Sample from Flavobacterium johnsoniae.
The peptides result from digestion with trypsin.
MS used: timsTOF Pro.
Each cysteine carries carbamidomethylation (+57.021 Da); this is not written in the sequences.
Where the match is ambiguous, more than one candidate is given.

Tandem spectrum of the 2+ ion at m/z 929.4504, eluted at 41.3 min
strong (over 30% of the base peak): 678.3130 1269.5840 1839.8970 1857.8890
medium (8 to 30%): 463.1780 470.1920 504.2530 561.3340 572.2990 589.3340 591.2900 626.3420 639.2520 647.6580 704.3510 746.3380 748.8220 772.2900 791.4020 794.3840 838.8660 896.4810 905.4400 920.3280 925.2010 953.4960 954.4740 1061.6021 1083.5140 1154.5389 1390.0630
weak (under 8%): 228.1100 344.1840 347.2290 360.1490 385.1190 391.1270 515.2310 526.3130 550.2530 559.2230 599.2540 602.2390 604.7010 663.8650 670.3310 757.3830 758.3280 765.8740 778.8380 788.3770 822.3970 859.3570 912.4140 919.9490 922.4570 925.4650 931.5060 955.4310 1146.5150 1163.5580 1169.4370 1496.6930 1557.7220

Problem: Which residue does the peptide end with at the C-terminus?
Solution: Arginine [R].

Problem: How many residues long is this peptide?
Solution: Residues: 16.

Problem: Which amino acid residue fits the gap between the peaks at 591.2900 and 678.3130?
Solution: Gap 87.0230: serine (S), residue mass 87.0320.

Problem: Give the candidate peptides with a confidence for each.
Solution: LTFNIDAEYISSNNTR, 99%

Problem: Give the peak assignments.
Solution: p at 1857.8890; y11 at 1269.5840; y6 at 678.3130; y5 at 591.2900; y8 at 954.4740; y7 at 791.4020; b5 at 589.3340; y9 at 1083.5140; y10 at 1154.5389; b6 at 704.3510; y4 at 504.2530; b5-NH3 at 572.2990; y13 at 1496.6930; b10-NH3 at 1163.5580; y14²⁺ at 822.3970; b7-H2O at 757.3830

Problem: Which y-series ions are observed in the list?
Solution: y4, y5, y6, y7, y8, y9, y10, y11, y13 and y14.

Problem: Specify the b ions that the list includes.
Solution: b5 and b6.